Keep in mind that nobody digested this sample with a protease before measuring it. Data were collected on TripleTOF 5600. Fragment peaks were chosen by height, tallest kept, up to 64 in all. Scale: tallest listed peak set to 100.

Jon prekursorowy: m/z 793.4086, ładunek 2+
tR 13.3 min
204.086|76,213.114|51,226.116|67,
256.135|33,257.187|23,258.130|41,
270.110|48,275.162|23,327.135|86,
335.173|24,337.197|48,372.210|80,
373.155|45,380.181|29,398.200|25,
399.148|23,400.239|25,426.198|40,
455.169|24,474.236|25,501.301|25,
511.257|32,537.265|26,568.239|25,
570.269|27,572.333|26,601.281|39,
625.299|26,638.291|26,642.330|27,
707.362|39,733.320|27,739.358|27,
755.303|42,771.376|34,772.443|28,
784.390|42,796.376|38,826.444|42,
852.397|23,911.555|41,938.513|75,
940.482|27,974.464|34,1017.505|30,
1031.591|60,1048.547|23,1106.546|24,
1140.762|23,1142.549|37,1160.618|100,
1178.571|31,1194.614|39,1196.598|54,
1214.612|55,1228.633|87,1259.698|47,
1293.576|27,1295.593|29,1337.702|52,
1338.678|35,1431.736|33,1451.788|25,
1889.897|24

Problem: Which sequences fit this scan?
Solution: {"GPGDVETGTSITVPQK": "confident"}

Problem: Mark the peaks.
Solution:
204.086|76 ?,213.114|51 ?,226.116|67 ?,
256.135|33 ?,257.187|23 ?,258.130|41 ?,
270.110|48 PGD internal,275.162|23 y2,327.135|86 b4,
335.173|24 ?,337.197|48 ?,372.210|80 y3,
373.155|45 ?,380.181|29 ?,398.200|25 a5,
399.148|23 ?,400.239|25 ?,426.198|40 b5,
455.169|24 ?,474.236|25 ?,501.301|25 ?,
511.257|32 ?,537.265|26 ?,568.239|25 ?,
570.269|27 ?,572.333|26 y5,601.281|39 ?,
625.299|26 ?,638.291|26 b7-H2O,642.330|27 ?,
707.362|39 y14-H2O^2,733.320|27 ?,739.358|27 ?,
755.303|42 ?,771.376|34 ?,772.443|28 y7,
784.390|42 prec-H2O^2,796.376|38 b9-H2O,826.444|42 ?,
852.397|23 ?,911.555|41 ?,938.513|75 ?,
940.482|27 ?,974.464|34 ?,1017.505|30 ?,
1031.591|60 y10,1048.547|23 ?,1106.546|24 ?,
1140.762|23 ?,1142.549|37 ?,1160.618|100 y11,
1178.571|31 ?,1194.614|39 ?,1196.598|54 b13-H2O,
1214.612|55 b13,1228.633|87 ?,1259.698|47 y12,
1293.576|27 ?,1295.593|29 ?,1337.702|52 ?,
1338.678|35 ?,1431.736|33 y14,1451.788|25 ?,
1889.897|24 ?